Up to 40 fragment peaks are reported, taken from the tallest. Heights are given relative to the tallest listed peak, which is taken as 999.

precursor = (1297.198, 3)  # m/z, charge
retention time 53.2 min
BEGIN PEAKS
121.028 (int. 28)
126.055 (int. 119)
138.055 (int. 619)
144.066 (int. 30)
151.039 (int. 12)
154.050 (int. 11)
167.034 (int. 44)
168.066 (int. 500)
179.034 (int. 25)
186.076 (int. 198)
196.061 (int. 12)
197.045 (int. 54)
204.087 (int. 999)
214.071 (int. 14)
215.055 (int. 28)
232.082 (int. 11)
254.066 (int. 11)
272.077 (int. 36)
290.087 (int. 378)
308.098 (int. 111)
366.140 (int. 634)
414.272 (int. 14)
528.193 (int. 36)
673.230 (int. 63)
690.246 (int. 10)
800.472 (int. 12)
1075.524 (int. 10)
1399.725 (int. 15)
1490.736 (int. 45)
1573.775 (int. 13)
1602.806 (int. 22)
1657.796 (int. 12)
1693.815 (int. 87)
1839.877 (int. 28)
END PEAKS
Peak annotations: 414.272 y4; 800.472 y7; 1075.524 y9; 138.055 ox HexNAc fragment; 144.066 ox HexNAc fragment; 168.066 ox HexNAc-2H2O; 186.076 ox HexNAc-H2O; 204.087 ox HexNAc; 290.087 ox NeuGc-H2O; 308.098 ox NeuGc; 366.140 ox HexHexNAc; 528.193 ox Hex2HexNAc; 1490.736 Y0; 1693.815 Y1
Suggested sequence: NSTLC[Carbamidomethyl]DLC[Carbamidomethyl]IGPLK with an N-glycan of about 2399 Da, composition not settled [90%]
Measured neutral mass: 3888.572 Da

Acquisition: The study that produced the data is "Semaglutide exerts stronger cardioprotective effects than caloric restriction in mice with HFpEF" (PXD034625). Sample: Mus musculus. Sample details: material: blood plasma. The protease here was trypsin. Method used for fragmentation: HCD.